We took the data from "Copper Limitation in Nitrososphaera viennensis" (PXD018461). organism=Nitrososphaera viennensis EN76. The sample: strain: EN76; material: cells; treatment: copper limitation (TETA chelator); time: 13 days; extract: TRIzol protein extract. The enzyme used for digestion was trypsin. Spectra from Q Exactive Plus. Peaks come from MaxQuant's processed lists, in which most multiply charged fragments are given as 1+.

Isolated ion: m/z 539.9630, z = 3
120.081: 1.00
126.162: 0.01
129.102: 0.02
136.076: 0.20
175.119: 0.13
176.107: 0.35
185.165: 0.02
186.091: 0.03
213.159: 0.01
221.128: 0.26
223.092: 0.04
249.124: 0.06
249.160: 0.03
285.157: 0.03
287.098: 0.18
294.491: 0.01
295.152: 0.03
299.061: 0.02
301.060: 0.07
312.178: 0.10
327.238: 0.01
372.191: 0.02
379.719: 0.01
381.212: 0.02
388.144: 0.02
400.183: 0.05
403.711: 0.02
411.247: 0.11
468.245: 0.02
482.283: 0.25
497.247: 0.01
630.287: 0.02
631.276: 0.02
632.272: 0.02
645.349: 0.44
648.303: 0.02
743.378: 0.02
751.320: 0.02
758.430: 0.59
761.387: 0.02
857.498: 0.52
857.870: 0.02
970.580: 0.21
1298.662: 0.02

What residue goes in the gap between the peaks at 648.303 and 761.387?
The interval measures 113.084 and matches leucine or isoleucine (L/I), residue mass 113.084.

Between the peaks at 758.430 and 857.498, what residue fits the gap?
The spacing of 99.068 matches valine (V), whose residue mass is 99.068.

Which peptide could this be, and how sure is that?
FTDGNLLVLYAVHR 99%

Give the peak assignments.
120.081 imm(F); 758.430 y6; 857.498 y7; 645.349 y5; 221.128 a2; 482.283 y4; 970.580 y8; 136.076 imm(Y); 287.098 int. DGN; 175.119 y1; 411.247 y3; 312.178 y2; 249.124 b2; 400.183 int. DGNL; 285.157 int. GNL; 295.152 y2-NH3; 630.287 b6-H2O; 761.387 b7; 743.378 b7-H2O; 185.165 int. LV-CO; 631.276 b6-NH3; 648.303 b6; 388.144 int. TDGN; 213.159 int. LV; 379.719 y6²⁺

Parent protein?
DUF218 domain-containing protein (NVIE_013080, A0A060HJ41), residues 6 to 19.

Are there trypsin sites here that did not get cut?
Zero.

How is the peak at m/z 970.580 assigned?
Assignment for m/z 970.580: y8, i.e. the last 8 residues (LVLYAVHR), charge 1+.